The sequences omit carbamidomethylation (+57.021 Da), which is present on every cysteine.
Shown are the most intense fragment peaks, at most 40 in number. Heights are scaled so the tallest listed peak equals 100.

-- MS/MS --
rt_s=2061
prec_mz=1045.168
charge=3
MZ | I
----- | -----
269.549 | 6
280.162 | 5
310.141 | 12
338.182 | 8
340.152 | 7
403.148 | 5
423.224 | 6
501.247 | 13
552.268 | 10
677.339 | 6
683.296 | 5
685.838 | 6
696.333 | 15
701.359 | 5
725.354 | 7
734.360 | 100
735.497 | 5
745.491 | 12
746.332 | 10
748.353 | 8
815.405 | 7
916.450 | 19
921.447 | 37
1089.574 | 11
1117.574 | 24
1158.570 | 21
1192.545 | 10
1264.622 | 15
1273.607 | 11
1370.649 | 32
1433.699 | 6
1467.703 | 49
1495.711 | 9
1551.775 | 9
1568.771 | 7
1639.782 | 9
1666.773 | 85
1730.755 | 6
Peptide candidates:
1. [Gln->pyro-Glu]-QVEAERPQPVFTEGDPPDLETNSLYYR [99%]
Modifications: cyclisation to pyroglutamate on the N-terminus
Calculated mass: 3132.4676 Da
Bonds covered: 15 of 26
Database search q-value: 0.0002
Protein match: Rhoptry protein 4 (ROP4, Q5Y808)
Location: 174-200
Protein's organism: Toxoplasma gondii
Ions assigned: 310.141 (int. DPP), 338.182 (y2), 340.152 (b3), 403.148 (int. TEGD), 423.224 (int. PPDL), 501.247 (y3), 552.268 (int. PPDLE), 685.838 (y11++), 696.333 (b6), 701.359 (y5), 725.354 (y12-H2O++), 734.360 (y12++), 815.405 (y6), 916.450 (y7), 921.447 (b8), 1089.574 (a10), 1117.574 (b10), 1158.570 (y9), 1264.622 (b11), 1273.607 (y10), 1370.649 (y11), 1467.703 (y12), 1639.782 (y14), 1666.773 (b15)

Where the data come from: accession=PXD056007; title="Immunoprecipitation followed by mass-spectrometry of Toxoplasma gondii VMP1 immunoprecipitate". Sample species: Toxoplasma gondii RH. Digestion was done with trypsin. Spectra were recorded on Q Exactive HF using HCD fragmentation.